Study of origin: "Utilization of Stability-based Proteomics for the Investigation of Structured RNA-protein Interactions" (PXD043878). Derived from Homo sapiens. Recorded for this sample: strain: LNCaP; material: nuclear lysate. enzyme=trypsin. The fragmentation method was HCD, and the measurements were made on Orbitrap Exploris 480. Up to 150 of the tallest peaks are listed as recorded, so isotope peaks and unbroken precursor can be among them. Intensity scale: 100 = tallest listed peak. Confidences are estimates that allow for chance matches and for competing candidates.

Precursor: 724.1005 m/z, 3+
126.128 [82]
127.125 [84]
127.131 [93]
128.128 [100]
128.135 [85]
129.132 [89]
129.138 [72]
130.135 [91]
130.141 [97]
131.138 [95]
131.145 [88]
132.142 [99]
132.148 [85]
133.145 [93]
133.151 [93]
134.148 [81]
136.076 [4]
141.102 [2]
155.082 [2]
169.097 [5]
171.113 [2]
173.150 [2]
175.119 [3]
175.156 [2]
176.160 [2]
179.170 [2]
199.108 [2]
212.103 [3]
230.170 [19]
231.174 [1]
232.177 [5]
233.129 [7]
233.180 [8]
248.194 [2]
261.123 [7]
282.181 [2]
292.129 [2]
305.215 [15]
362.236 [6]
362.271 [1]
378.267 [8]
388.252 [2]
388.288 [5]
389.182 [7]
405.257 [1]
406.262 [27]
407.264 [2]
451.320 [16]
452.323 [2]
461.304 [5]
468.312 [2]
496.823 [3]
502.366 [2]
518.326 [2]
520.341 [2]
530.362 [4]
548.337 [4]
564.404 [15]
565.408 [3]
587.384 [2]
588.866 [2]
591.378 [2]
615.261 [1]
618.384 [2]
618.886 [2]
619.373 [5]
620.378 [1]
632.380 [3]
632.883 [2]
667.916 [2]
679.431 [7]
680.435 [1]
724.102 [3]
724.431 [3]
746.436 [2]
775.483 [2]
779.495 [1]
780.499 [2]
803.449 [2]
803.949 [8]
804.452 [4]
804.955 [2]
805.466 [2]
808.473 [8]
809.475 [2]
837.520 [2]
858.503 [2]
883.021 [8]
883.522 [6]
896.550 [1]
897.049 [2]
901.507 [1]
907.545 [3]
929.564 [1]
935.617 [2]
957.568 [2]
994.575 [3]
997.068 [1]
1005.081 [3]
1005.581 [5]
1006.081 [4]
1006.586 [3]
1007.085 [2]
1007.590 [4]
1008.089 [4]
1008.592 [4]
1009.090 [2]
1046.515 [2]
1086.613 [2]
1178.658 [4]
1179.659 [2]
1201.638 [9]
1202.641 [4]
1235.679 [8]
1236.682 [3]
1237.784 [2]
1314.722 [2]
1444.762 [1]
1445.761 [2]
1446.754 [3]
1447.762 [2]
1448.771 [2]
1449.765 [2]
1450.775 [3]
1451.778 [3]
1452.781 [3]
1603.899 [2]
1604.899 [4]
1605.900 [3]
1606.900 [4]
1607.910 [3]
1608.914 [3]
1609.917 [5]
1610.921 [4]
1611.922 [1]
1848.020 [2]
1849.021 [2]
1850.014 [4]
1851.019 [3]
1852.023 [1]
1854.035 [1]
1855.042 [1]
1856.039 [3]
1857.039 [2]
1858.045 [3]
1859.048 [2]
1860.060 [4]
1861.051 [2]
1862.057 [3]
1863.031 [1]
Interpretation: [TMTpro]-TPK[TMTpro]GPSSVEDIK[TMTpro] (confidence 0.99)
Formula: C78[13C]21H167N17[15N]6O29; Precursor error: -1.4 ppm; Matched intensity: 85%; Protein match: Nucleophosmin (NPM1, P06748); Measured neutral mass: 2169.280 Da; Residues the ladder does not order: P2-K3, P5-S6
Fragment annotation: 126.13 reporter, 127.13 reporter, 127.13 reporter, 128.13 reporter, 128.14 reporter, 129.13 reporter, 129.14 reporter, 130.14 reporter, 130.14 reporter, 131.14 reporter, 131.15 reporter, 132.14 reporter, 132.15 reporter, 133.15 reporter, 133.15 reporter, 134.15 reporter, 305.22 cleaved tag, 378.27 a1, 406.26 b1, 407.26 b1 iso1, 451.32 y1, 452.32 y1 iso1, 468.31 b3^2, 496.82 b4^2, 564.40 y2, 565.41 y2 iso1, 587.38 PK[TMTpro]G internal, 588.87 b6^2, 615.26 PSSVED internal, 632.38 b7^2, 632.88 b7^2 iso1, 679.43 y3, 680.44 y3 iso1, 724.10 precursor^3, 724.43 precursor^3 iso1, 746.44 b9^2, 803.95 b10^2, 804.45 b10^2 iso1, 804.96 b10^2 iso2, 808.47 y4, 809.48 y4 iso1, 858.50 PK[TMTpro]GPSS internal, 883.02 y11^2, 883.52 y11^2 iso1, 907.55 y5, 935.62 b3, 994.58 y6, 1178.66 y8, 1179.66 y8 iso1, 1235.68 y9, 1236.68 y9 iso1, 1606.90 b10, 1607.91 b10 iso1, 1608.91 b10 iso2, 1609.92 b10 iso3